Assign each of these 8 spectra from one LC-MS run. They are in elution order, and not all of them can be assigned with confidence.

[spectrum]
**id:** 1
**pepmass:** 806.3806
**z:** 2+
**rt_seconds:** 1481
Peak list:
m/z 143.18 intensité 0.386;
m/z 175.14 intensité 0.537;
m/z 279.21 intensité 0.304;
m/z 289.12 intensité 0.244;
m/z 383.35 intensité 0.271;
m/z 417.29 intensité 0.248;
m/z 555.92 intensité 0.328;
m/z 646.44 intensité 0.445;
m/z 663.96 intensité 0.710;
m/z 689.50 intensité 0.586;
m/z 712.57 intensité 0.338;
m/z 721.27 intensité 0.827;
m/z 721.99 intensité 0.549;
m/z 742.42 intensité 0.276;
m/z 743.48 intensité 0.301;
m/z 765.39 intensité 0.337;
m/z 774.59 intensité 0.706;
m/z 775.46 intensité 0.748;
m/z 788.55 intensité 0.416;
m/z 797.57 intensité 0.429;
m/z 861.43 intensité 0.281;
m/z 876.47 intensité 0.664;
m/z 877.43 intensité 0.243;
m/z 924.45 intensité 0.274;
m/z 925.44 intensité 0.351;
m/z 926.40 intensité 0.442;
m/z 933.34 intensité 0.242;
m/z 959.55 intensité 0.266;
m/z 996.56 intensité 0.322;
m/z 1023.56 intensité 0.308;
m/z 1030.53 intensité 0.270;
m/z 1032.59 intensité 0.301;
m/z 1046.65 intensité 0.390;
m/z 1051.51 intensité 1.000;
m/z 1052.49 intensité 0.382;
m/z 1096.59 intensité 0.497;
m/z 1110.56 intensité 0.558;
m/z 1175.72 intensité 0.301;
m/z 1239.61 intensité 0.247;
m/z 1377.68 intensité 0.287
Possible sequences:
1) GLN(+0.98)SESM(+15.99)TEETLKR: fairly high, 95%
Formula: C64H110N18O28S | Calculated mass: 1610.7458 Da | Precursor mass error: +0.5 ppm | Bond coverage: 9 of 13 | From protein: Carbamoyl-phosphate synthase [ammonia], mitochondrial (CPS1, P31327) | Species: Homo sapiens
Assignments: 143.18 a2 | 175.14 y1 | 555.92 y9²⁺ | 646.44 y5 | 663.96 y11²⁺ | 721.27 y12²⁺ | 775.46 y6 | 797.57 p-H2O²⁺ | 876.47 y7 | 877.43 y7+i | 1023.56 y8 | 1110.56 y9 | 1239.61 y10

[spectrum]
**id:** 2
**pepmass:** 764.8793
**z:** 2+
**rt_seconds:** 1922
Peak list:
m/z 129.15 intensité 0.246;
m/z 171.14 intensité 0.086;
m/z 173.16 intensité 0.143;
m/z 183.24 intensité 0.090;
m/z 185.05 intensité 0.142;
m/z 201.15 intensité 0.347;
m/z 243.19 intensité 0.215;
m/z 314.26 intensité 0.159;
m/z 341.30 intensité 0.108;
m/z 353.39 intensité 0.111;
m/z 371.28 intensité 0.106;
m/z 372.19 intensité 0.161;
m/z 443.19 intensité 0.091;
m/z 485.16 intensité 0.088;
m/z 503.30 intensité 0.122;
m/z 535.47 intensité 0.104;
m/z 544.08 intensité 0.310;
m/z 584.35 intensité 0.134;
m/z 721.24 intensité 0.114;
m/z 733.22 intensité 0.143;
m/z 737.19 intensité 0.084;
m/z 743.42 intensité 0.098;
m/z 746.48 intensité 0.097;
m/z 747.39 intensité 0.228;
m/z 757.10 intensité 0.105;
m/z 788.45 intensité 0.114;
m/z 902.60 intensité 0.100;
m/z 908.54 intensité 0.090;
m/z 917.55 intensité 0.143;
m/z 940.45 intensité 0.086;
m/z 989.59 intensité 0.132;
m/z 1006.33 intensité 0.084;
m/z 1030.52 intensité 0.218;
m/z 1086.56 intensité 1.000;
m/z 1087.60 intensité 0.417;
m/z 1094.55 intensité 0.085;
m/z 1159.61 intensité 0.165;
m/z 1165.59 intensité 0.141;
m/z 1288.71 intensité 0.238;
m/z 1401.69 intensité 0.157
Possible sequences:
1) EALEPSGENVIQN(+0.98)K: very low, 35%
2) EALEPSGEN(+0.98)VIQNK: very low, 30%
3) EALEPSGENVIQ(+0.98)NK: very low, 20%
These differ only in where the modification sits.
From protein: Erlin-1 (ERLIN1, O75477) | Species: Homo sapiens
Assignments, assuming the first: 129.15 y1-H2O | 173.16 a2 | 183.24 b2-H2O | 201.15 b2 | 314.26 b3 | 372.19 y3-H2O | 443.19 b4 | 503.30 y4 | 544.08 y10²⁺ | 584.35 y5-H2O | 902.60 y8 | 989.59 y9 | 1086.56 y10 | 1087.60 y10+i

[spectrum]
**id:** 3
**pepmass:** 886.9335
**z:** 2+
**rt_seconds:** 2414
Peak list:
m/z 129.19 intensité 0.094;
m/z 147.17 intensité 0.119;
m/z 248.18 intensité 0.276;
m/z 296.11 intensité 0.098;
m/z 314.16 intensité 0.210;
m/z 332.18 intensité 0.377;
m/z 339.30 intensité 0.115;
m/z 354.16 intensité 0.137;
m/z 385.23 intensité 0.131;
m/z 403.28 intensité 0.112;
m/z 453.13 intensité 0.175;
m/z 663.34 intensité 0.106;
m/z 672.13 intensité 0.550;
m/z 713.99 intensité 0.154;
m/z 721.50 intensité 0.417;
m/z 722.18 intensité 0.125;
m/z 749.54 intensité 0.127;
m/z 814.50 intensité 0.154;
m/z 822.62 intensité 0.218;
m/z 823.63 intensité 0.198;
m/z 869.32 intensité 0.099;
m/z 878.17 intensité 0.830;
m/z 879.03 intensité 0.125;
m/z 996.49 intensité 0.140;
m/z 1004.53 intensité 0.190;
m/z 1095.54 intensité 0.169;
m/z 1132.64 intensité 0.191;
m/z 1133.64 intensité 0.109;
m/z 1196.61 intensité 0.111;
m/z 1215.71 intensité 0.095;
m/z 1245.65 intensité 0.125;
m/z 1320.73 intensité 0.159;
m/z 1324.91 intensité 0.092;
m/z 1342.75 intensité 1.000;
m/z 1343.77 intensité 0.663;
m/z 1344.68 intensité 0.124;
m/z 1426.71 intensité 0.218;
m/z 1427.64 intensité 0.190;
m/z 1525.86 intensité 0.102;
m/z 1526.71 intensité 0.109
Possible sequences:
1) ESDVPLKTEEFEVTK with a sodium ion in place of a proton (+21.982 Da); the site is not settled: fairly high, 90%
From protein: Myeloid-derived growth factor (MYDGF, Q969H8) | Species: Homo sapiens
Assignments: 129.19 y1-H2O | 147.17 y1 | 248.18 y2 | 314.16 b3-H2O | 332.18 b3 | 385.23 b7²⁺ | 403.28 a4 | 672.13 y11²⁺ | 713.99 b12²⁺ | 721.50 y12²⁺ | 822.62 y14²⁺ | 878.17 p-H2O²⁺ | 1004.53 y8 | 1132.64 y9 | 1133.64 y9+i | 1245.65 y10 | 1342.75 y11 | 1343.77 y11+i | 1426.71 b12 | 1427.64 b12+i | 1525.86 b13 | 1526.71 b13+i

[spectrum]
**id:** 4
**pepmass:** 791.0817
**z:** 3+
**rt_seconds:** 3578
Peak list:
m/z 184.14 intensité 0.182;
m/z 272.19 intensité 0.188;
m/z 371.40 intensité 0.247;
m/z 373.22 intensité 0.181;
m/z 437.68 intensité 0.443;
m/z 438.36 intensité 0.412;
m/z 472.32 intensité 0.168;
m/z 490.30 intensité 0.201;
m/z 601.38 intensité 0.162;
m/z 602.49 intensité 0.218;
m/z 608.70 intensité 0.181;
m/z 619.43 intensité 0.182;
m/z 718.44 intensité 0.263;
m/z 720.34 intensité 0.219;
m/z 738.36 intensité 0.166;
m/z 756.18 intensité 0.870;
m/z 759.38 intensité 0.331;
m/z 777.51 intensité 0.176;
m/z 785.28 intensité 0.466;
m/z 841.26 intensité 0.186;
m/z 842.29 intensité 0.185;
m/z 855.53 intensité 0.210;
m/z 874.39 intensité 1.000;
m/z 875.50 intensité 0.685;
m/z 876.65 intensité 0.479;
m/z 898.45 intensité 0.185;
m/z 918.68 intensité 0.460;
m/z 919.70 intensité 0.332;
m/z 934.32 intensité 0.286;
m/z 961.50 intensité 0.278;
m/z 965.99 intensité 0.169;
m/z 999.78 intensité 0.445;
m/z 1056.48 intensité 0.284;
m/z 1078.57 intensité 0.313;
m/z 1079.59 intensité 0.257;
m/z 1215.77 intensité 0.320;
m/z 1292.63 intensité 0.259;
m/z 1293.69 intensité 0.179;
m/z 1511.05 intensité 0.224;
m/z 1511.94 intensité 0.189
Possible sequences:
1) QMLMDAGLPVVHC(+57.02)PSHIIPVR picked at isotope +1: high, 99%
Formula: C104H172N30O27S3 | Calculated mass: 2369.2170 Da | Bond coverage: 10 of 20 | From protein: 5-aminolevulinate synthase, non-specific, mitochondrial (ALAS1, P13196) | Species: Homo sapiens
Assignments: 371.40 y3 | 373.22 b3 | 472.32 y12³⁺ | 601.38 b5-H2O | 608.70 y10²⁺ | 619.43 b5 | 756.18 y13²⁺ | 841.26 y15²⁺ | 918.68 y8 | 919.70 y8+i | 934.32 y17²⁺ | 999.78 y18²⁺ | 1056.48 b10 or y19²⁺ | 1078.57 y9 | 1079.59 y9+i | 1215.77 y10 | 1292.63 b12 | 1293.69 b12+i | 1511.05 y13 | 1511.94 y13+i

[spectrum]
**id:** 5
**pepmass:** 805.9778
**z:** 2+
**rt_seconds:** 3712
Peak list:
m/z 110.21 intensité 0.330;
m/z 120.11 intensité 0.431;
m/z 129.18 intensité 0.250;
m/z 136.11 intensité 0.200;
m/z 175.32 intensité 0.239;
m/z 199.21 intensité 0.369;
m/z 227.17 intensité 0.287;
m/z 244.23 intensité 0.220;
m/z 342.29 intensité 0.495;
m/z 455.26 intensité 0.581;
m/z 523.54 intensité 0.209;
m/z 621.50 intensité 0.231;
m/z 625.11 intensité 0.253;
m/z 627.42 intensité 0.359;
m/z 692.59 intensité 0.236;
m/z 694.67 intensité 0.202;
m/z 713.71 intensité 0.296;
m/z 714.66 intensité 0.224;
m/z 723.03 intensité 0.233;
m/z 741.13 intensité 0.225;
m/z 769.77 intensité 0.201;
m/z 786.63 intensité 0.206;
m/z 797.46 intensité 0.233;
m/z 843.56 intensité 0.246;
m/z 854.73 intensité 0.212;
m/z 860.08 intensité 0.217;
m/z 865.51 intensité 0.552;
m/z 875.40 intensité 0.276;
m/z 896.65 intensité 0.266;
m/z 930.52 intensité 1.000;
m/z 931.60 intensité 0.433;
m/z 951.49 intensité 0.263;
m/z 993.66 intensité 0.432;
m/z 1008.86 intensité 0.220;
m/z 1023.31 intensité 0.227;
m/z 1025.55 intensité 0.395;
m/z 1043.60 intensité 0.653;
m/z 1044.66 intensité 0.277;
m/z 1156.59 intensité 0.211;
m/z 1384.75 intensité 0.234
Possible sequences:
1) IILDLISESPIK(+57.02)GR: medium, 70%
Assignments: 175.32 y1 | 199.21 a2 | 227.17 b2 | 455.26 b4 | 627.42 y5 | 843.56 y7 | 930.52 y8 | 931.60 y8+i | 1043.60 y9 | 1044.66 y9+i | 1156.59 y10 | 1384.75 y12

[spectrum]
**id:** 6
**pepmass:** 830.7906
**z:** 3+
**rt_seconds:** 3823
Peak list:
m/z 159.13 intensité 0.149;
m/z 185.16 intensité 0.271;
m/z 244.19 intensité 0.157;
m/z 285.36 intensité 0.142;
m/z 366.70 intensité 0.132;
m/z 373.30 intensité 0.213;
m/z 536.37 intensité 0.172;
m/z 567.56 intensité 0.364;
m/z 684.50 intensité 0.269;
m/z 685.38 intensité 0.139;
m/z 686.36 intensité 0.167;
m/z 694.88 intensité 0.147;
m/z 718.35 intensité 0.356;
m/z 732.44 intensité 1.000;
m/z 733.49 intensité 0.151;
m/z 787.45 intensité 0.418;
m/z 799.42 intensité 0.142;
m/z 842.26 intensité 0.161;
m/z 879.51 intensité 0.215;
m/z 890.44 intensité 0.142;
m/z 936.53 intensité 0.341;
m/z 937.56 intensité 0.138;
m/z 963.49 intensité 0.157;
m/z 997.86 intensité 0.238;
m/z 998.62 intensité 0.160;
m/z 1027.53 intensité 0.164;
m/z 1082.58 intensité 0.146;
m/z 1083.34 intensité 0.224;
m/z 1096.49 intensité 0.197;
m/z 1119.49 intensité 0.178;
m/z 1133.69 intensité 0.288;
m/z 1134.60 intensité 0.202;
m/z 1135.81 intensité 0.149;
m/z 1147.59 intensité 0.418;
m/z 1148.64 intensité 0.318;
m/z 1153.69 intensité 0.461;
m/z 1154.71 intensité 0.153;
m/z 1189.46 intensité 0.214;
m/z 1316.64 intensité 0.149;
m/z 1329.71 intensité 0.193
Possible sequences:
1) IAAAGLDVTSPEPLPTNHPLLTLK with a sodium ion in place of a proton (+21.982 Da) (unlocalised): low, 40%
Assignments: 185.16 b2 | 567.56 y10²⁺ | 684.50 y6 | 685.38 y6+i | 787.45 y14-H2O²⁺ or y23-H2O³⁺ | 890.44 y16²⁺ | 997.86 y18²⁺ | 1082.58 y20²⁺ | 1133.69 y10 | 1134.60 y10+i | 1147.59 b12 | 1148.64 b12+i | 1153.69 y22²⁺ | 1189.46 y23²⁺

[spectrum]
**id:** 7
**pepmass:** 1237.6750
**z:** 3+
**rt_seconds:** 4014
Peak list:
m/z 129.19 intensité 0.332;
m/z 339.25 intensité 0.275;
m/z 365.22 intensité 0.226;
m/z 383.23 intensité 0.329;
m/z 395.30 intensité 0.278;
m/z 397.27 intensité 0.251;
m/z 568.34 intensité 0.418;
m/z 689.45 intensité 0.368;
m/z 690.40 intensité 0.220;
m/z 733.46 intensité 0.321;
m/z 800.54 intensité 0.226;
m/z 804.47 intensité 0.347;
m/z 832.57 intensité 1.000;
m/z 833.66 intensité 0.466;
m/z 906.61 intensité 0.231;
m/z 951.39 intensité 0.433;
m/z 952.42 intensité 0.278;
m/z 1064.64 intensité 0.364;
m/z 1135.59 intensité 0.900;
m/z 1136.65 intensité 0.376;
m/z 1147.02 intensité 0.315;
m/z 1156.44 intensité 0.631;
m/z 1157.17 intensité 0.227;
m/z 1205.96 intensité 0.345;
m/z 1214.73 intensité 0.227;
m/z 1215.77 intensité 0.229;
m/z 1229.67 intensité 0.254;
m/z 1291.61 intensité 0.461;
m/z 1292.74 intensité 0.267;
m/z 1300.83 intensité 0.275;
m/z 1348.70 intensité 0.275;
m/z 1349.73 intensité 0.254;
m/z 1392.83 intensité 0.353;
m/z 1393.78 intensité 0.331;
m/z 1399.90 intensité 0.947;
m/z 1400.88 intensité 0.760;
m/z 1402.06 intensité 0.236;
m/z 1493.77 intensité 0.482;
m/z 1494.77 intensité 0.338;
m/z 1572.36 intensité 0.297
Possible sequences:
1) GKPVSVPLKPLIAVPTTSGTGSETTGVAIFDYEHLK picked at isotope +1: fairly high, 90%
Formula: C169H273N41O52 | Calculated mass: 3708.9978 Da | Bond coverage: 13 of 35 | From protein: Hydroxyacid-oxoacid transhydrogenase, mitochondrial (ADHFE1, Q8IWW8) | Species: Homo sapiens
Assignments: 129.19 y1-H2O | 365.22 b4-NH3 | 397.27 y3 | 568.34 b6 | 689.45 y5 | 804.47 y6 | 906.61 b9 | 951.39 y7 | 952.42 y7+i | 1064.64 y8 | 1135.59 y9 | 1136.65 y9+i | 1156.44 y22²⁺ | 1205.96 y23²⁺ | 1229.67 b12 or b26-H2O²⁺ | 1291.61 y11 | 1292.74 y11+i | 1300.83 b13 | 1392.83 y12 | 1393.78 y12+i | 1399.90 b14 | 1400.88 b14+i | 1493.77 y13 | 1494.77 y13+i

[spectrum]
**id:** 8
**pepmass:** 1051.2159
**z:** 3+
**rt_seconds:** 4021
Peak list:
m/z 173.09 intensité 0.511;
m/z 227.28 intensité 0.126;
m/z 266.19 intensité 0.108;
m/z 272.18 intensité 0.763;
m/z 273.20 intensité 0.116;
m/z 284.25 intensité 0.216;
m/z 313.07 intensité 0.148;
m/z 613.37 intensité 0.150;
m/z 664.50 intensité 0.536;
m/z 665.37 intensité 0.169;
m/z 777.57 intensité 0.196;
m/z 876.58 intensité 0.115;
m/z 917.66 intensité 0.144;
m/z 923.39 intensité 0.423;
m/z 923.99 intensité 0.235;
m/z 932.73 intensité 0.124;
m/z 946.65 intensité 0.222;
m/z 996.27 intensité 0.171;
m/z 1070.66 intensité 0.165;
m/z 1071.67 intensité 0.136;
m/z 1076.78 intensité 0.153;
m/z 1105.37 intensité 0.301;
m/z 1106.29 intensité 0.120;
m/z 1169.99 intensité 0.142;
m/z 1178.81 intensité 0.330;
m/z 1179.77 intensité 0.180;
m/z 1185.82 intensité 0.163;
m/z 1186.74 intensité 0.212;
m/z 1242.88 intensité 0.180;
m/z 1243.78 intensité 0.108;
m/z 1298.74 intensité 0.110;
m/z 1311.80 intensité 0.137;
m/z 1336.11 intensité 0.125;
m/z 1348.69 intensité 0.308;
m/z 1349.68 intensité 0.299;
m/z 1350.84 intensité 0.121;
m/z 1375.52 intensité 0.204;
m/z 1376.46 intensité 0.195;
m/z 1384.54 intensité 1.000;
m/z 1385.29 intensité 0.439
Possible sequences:
1) TAVIPTNVFGPHDNFNIEDGHVLPGLIHK: high, 99%
Formula: C144H219N39O41 | Calculated mass: 3150.6251 Da | Precursor mass error: +0.3 ppm | Bond coverage: 13 of 28 | From protein: GDP-L-fucose synthase (GFUS, Q13630) | Species: Homo sapiens | Specificity: one end was not made by the enzyme
Assignments: 173.09 b2 | 266.19 y2-H2O | 272.18 b3 | 284.25 y2 | 664.50 y6 | 665.37 y6+i | 777.57 y7 | 876.58 y8 | 923.39 y25³⁺ | 1070.66 y10 | 1071.67 y10+i | 1076.78 y19²⁺ | 1105.37 y20²⁺ | 1178.81 y21²⁺ | 1185.82 y11 | 1336.11 y24²⁺ | 1384.54 y25²⁺

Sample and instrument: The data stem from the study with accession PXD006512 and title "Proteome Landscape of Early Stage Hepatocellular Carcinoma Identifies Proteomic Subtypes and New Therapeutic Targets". Organism of origin: Homo sapiens. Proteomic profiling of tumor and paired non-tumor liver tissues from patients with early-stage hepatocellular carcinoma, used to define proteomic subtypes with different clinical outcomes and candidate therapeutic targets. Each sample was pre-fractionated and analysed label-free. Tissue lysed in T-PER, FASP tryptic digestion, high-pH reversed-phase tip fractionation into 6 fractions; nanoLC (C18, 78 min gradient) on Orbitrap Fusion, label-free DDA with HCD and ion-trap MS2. Cleaved with trypsin. Recorded with HCD fragmentation (instrument: Orbitrap Fusion). Fragments were measured at unit resolution, so match them within 0.5 m/z.